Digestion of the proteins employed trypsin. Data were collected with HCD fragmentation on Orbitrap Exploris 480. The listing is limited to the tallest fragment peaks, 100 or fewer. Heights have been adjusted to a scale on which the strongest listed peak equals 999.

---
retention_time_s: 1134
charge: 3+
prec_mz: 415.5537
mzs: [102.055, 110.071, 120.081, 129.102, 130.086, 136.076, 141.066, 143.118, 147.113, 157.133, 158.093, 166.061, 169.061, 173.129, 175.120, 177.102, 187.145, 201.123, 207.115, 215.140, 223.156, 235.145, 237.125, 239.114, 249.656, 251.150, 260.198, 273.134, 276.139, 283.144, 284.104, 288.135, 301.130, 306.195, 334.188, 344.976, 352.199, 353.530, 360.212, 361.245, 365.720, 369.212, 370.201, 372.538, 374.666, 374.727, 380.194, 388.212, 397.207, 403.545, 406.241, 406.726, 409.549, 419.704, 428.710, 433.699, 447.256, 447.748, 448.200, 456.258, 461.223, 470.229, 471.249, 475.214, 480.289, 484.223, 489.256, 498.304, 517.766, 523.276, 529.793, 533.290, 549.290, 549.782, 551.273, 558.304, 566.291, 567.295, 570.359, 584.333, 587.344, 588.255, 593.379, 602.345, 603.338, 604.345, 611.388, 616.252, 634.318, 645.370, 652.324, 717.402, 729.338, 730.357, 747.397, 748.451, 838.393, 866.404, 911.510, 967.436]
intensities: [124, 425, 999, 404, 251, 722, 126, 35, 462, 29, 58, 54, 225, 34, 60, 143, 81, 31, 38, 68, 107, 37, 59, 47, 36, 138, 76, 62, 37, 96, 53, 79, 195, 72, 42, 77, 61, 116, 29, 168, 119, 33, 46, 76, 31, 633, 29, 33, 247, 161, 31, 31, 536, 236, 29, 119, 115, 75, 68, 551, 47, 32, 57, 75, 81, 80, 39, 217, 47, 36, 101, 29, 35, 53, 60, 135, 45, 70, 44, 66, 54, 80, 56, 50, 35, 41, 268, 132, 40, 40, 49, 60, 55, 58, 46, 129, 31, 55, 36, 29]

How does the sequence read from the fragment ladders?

The precursor is at m/z 415.5537, its charge is 3+, and its neutral mass is 1243.639 Da.

y ladder, read from the C-terminal end, beginning with water plus a proton (19.018):
y1 147.113: +128.095 = K
y2 260.198: +113.085 = L/I
y3 361.245: +101.047 = T
y4 498.304: +137.059 = H
y5 611.388: +113.084 = L/I
y6 748.451: +137.063 = H
y7 911.510: +163.059 = Y
Delta (MH+ - last y): 333.14 = a gap, perhaps F + W

Sequence with mass gaps: <gap 333.14>YHLHTLK. L is written for L/I.

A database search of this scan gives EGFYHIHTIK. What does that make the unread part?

EGF weighs 333.132, for the gap of 333.14.
Peptide mass: 1243.635 Da (calculated).

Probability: 99%
Ion assignments: 102.055 -> a1, 110.071 -> imm H, 120.081 -> imm F, 129.102 -> y1-H2O, 130.086 -> y1-NH3, 136.076 -> imm Y, 147.113 -> y1, 169.061 -> b2-H2O, 187.145 -> internal TI-CO, 215.140 -> internal TI, 223.156 -> internal HI-CO, 239.114 -> internal HT, 249.656 -> y4++, 251.150 -> internal HI, 260.198 -> y2, 273.134 -> internal YH-CO, 301.130 -> internal YH, 306.195 -> y5++, 334.188 -> internal IHT-H2O, 352.199 -> internal IHT, 353.530 -> y8+++, 361.245 -> y3, 365.720 -> y6-H2O++, 372.538 -> y9+++, 374.727 -> y6++, 388.212 -> internal HIH, 409.549 -> p-H2O+++, 433.699 -> b7-H2O++, 447.256 -> y7-H2O++, 447.748 -> y7-NH3++, 448.200 -> internal FYH, 456.258 -> y7++, 480.289 -> y4-H2O, 484.223 -> b8-H2O++, 489.256 -> internal HIHT, 498.304 -> y4, 529.793 -> y8++, 551.273 -> internal YHIH, 558.304 -> y9++, 593.379 -> y5-H2O, 611.388 -> y5, 616.252 -> b5-H2O, 729.338 -> b6-H2O, 748.451 -> y6, 911.510 -> y7, 967.436 -> b8-H2O